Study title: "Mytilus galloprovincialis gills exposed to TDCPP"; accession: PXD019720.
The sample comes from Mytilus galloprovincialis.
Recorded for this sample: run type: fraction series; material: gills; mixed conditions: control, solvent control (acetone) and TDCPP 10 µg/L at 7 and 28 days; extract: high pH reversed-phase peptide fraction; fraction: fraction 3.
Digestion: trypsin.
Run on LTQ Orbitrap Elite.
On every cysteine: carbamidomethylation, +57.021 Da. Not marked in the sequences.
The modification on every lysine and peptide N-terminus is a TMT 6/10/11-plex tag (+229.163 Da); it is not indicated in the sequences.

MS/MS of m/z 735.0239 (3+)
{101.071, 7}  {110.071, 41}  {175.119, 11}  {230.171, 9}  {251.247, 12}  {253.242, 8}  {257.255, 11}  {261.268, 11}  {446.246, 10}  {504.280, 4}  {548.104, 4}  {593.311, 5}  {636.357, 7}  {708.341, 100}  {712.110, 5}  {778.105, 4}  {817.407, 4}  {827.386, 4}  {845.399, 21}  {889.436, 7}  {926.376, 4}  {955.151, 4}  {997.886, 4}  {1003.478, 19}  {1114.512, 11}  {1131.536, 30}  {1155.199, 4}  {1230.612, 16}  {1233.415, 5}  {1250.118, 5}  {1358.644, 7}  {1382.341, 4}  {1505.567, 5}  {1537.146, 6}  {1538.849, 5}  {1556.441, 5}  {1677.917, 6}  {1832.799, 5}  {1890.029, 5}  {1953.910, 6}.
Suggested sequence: SEFDHQVQNEQQSELR (0.99)
Formula: C89[13C]4H144N27[15N]O34
Calculated monoisotopic mass: 2202.0504 Da
Share of listed intensity explained: 68%
Protein match: LTD domain-containing protein (MGAL_10B025541, A0A8B6BUK4)
Residues: 408-423
Species: Mytilus galloprovincialis
Neutral mass: 2202.050 Da
Fragment assignments: 175.12: y1, 504.28: y4, 889.44: y7, 1003.48: y8, 1131.54: y9, 1230.61: y10, 446.25: b2, 593.31: b3, 708.34: b4, 845.40: b5, 1114.51: y9-NH3, 827.39: b5-H2O, 817.41: a5, 101.07: Q immonium, 110.07: H immonium, 230.17: tag ion